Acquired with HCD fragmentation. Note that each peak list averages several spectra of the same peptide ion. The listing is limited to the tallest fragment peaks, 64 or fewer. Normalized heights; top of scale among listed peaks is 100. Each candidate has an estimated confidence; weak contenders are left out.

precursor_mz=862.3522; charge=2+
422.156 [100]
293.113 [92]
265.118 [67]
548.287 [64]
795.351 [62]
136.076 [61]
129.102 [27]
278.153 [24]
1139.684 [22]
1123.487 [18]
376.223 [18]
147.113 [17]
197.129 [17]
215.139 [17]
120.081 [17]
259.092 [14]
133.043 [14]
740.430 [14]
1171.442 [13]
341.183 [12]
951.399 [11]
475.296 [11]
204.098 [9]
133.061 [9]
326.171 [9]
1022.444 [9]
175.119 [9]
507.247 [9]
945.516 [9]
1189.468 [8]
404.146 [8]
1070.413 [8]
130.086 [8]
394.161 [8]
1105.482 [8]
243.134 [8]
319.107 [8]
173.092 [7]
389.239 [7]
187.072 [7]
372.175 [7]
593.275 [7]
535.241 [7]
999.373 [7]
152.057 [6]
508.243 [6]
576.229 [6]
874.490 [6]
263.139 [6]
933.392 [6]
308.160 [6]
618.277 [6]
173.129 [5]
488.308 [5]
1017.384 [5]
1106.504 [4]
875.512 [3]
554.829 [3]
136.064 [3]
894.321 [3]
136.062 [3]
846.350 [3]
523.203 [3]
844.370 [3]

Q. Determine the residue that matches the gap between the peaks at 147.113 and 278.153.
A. The distance between the peaks is 131.040, which fits the residue mass of methionine (M), 131.040.

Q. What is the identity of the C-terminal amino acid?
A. K (lysine).

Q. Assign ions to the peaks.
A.
* 147.113 = y1+ +K
* 278.153 = y2+ +M
* 548.287 = y5+ +GNV
* 795.351 = y7+ +SC[Carbamidomethyl]
* 1017.384 = y9+ +SC[Dioxidation]
* 1189.468 = y11+ +TA
* 293.113 = b2+ +YE
* 422.156 = b3+ +E
* 535.241 = b4+ +I
* 129.102 = y1-H2O+
* 130.086 = y1-NH3+
* 999.373 = y9-H2O+
* 1070.413 = y10-H2O+
* 404.146 = b3-H2O+
* 618.277 = b5-H2O+
* 265.118 = a2+
* 394.161 = a3+
* 507.247 = a4+
* 173.092 = int TA
* 197.129 = int IT-H2O
* 215.139 = int IT
* 243.134 = int EI
* 259.092 = int EE
* 372.175 = int EEI
* 133.043 = immonium C(cam)
* 136.076 = immonium Y
* 508.243 = a4+ isotope

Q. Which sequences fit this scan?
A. YEEITASC[Dioxidation]SC[Carbamidomethyl]GNVMK - 99%